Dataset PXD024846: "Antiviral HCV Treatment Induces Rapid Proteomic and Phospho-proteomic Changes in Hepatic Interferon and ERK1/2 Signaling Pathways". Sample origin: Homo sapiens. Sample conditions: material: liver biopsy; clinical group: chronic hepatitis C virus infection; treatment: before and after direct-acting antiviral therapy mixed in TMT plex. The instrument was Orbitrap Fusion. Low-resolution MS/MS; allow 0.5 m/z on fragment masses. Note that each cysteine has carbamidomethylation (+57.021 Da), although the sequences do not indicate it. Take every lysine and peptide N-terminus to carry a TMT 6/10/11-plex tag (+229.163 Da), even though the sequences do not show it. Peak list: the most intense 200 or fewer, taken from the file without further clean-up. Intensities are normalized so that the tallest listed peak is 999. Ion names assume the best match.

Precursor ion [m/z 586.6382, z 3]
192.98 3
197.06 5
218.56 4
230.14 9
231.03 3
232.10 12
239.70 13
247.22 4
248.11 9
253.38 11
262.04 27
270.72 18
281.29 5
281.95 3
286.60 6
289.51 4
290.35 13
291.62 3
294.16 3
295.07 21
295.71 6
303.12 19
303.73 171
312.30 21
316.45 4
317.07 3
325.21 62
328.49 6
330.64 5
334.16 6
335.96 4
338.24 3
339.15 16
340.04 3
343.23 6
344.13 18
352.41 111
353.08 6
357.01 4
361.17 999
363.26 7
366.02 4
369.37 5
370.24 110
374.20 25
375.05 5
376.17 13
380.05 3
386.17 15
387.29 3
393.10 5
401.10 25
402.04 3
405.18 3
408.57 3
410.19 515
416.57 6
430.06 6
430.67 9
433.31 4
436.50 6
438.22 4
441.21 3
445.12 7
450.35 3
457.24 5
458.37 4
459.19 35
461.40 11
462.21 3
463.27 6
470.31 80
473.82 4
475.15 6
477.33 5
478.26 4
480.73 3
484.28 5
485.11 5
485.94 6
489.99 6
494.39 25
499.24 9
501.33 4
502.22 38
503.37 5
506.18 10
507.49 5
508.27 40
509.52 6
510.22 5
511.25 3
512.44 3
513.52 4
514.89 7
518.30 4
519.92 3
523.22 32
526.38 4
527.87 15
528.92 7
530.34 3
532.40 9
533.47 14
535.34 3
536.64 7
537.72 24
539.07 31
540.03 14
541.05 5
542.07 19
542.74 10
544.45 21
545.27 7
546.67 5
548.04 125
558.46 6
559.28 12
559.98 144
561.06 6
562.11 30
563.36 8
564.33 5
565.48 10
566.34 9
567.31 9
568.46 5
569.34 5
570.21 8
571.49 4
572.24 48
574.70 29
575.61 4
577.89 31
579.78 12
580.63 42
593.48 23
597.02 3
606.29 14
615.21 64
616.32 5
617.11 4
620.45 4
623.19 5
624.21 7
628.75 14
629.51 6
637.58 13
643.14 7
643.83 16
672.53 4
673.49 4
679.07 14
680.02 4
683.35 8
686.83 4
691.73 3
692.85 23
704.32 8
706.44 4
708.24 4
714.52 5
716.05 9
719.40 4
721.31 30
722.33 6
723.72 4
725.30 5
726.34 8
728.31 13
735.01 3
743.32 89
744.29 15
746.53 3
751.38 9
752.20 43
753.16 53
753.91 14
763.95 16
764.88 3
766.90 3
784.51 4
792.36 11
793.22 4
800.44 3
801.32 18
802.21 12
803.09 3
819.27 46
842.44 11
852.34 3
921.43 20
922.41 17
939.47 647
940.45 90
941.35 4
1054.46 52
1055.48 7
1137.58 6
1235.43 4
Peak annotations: y_4 374.20 | y_5 +Q 502.22 | y_6 +L 615.21 | y_7 +Q 743.32 | y_9 +PV 939.47 | y_9(2+) 470.31 | y_10 +D 1054.46 | b_2(2+) +RH 262.04 | b_3(2+) +T[Phospho] 352.41 | b_4 +D 819.27 | b_6(2+) +PV 508.27 | b_7(2+) +Q 572.24 | b_9(2+) +LQ 692.85 | b_3-98(2+) 303.73 | b_4-98 721.31 | b_4-98(2+) 361.17 | b_6-98(2+) 459.19 | b_4(2+) or b_5-98(2+) 410.19 | precursor-18(3+) 580.63 | y_4 M+1 375.05 | y_5 M+1 503.37 | y_6 M+1 616.32 | b_4-98 M+1 722.33 | y_7 M+1 744.29 | y_9 M+1 940.45 | y_10 M+1 1055.48
Peptide: RHT[Phospho]DPVQLQAAGR
ID confidence: almost certain, 99%
Also possible: none in contention
Chemical formula: C68[13C]4H122N24[15N]O24P | Mass error: -0.5 ppm | Share of listed intensity explained: 63% | Backbone bonds with an ion: 7 of 12 | Measured neutral mass: 1756.893 Da